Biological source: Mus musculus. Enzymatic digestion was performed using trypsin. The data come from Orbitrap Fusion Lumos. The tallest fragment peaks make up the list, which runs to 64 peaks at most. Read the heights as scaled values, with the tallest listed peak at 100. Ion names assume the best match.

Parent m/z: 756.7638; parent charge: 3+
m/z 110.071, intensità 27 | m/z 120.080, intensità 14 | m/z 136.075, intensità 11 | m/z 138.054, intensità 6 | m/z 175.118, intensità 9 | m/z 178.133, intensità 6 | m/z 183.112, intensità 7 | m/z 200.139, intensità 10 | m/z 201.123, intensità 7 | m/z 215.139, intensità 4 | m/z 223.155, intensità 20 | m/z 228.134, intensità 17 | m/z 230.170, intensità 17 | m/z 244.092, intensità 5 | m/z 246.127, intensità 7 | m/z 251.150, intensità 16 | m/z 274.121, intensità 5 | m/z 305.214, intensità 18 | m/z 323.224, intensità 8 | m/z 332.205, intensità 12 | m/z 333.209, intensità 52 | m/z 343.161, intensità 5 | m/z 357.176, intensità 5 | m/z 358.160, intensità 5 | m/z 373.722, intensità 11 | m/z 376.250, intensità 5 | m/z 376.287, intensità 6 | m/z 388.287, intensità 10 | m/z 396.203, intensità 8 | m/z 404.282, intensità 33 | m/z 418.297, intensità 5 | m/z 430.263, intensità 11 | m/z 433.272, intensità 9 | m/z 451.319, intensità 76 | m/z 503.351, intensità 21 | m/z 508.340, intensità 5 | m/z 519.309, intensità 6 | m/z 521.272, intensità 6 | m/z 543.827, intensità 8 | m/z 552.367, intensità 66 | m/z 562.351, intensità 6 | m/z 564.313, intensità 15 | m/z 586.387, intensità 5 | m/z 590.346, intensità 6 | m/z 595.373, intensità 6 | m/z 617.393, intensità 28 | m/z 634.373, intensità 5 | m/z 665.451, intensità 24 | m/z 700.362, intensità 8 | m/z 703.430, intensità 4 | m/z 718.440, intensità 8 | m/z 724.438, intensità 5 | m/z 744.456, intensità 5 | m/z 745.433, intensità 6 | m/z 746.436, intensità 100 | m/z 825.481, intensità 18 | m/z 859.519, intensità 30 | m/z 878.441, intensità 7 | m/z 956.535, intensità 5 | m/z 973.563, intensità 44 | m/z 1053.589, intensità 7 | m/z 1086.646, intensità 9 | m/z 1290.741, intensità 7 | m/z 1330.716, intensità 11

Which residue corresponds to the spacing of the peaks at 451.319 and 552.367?
The residue matching the gap of 101.048 is threonine (T), residue mass 101.048.

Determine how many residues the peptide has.
It has 14 residues.

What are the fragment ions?
b4 746.44
y1 451.32
y2 552.37
b6 973.56
b1 404.28
b5 859.52
b3 617.39
y3 665.45
b2 503.35
tag ion 305.21
y4 825.48
internal IN 228.13
b9 1330.72
internal IN-28 200.14
b7 1086.65
a4 718.44
internal LC[Carbamidomethyl]-28 246.13
y6 1053.59
a1 376.29
internal NEI 357.18
internal IED 358.16
internal LC[Carbamidomethyl] 274.12
internal NE 244.09
internal VNE 343.16
b6-17 956.54
internal LT 215.14

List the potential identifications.
  [TMTpro]-VVNEINIEDLC[Carbamidomethyl]LTK[TMTpro] (confidence 0.99)

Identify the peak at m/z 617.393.
The ion at m/z 617.393 is b3, corresponding to the first 3 residues (VVN), charge 1+.

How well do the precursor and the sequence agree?
The calculated value is m/z 756.7637, and the resulting error is +0.2 ppm.

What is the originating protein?
CDGSH iron-sulfur domain-containing protein 2 (Cisd2, Q9CQB5), residues 82 to 95.

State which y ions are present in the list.
y1, y2, y3, y4 and y6.